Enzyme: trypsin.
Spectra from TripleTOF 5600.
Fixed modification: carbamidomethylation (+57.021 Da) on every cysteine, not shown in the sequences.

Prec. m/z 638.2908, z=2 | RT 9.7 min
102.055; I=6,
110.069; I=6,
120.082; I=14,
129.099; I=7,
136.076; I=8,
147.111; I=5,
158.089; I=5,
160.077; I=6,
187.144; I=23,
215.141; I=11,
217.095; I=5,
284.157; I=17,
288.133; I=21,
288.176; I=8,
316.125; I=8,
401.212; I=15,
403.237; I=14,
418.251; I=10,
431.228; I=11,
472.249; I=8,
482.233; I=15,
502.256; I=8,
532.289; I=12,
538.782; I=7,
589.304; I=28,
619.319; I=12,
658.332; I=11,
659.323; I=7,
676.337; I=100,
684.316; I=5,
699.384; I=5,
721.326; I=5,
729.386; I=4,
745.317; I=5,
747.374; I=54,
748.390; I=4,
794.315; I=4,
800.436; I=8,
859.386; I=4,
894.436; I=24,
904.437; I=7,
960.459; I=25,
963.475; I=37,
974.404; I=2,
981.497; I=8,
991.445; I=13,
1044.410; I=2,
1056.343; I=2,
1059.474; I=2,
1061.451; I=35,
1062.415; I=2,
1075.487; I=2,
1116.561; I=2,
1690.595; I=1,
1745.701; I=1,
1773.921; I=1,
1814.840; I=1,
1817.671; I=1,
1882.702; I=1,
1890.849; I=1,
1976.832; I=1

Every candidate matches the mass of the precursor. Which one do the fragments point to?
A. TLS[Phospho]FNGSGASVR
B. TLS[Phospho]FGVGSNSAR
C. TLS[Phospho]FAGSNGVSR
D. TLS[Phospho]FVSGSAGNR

TLS[Phospho]FAGSNGVSR, choice C.

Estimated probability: 99%
Peak identities:
mz,ion
120.082,imm. F
187.144,a2
215.141,b2
284.157,b3-H3PO4
316.125,GSNG internal
401.212,y4-NH3
418.251,y4
431.228,b4-H3PO4
482.233,y10-H3PO4(2+)
532.289,y5
538.782,y11-H3PO4(2+)
589.304,prec-H3PO4(2+)
619.319,y6
658.332,y7-H2O
659.323,y7-NH3
676.337,y7
747.374,y8
894.436,y9
963.475,y10-H3PO4
1044.410,y10-NH3
1061.451,y10